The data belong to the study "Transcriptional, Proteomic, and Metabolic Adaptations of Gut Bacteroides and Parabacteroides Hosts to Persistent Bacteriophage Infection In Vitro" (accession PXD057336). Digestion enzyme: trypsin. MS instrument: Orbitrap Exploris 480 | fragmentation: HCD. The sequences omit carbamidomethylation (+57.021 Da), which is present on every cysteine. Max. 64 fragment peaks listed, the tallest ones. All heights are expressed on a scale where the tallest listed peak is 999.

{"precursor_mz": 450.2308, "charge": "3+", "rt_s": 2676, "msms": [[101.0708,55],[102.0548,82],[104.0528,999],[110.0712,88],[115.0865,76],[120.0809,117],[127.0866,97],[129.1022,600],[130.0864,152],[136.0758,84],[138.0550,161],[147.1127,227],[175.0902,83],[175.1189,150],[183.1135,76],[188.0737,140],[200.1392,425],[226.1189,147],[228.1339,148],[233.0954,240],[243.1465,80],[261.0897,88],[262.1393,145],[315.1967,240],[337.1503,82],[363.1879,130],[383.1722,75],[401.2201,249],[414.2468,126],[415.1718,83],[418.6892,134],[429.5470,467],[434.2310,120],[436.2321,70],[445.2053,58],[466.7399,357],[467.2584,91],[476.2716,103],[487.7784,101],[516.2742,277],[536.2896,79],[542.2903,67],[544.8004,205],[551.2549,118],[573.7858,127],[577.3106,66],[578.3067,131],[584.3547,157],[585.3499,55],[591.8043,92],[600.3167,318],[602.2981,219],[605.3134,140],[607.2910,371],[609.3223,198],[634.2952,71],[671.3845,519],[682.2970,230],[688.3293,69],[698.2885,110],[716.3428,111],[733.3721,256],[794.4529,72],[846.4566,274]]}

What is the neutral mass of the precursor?
Applying (m/z − 1.00728) × 3 yields 1347.671 Da.

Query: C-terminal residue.
That is lysine (K).

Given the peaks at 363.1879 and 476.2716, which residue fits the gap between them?
gap=113.0837; residue=leucine or isoleucine (L/I); residue mass=113.0841

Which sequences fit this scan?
{"MENKIQELTDK": "99%"}

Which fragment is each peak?
147.1127 -> y(1), 262.1393 -> y(2), 363.1879 -> y(3), 476.2716 -> y(4), 605.3134 -> y(5), 733.3721 -> y(6), 846.4566 -> y(7), 487.7784 -> y(8)^2, 544.8004 -> y(9)^2, 609.3223 -> y(10)^2, 261.0897 -> b(2), 129.1022 -> y(1)-H2O, 130.0864 -> y(1)-NH3, 716.3428 -> y(6)-NH3, 536.2896 -> y(9)-NH3^2, 600.3167 -> y(10)-H2O^2, 233.0954 -> a(2), 101.0708 -> imm(Q), 102.0548 -> imm(E), 104.0528 -> imm(M)

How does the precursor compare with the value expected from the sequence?
Computed m/z 450.2307, giving +0.1 ppm error.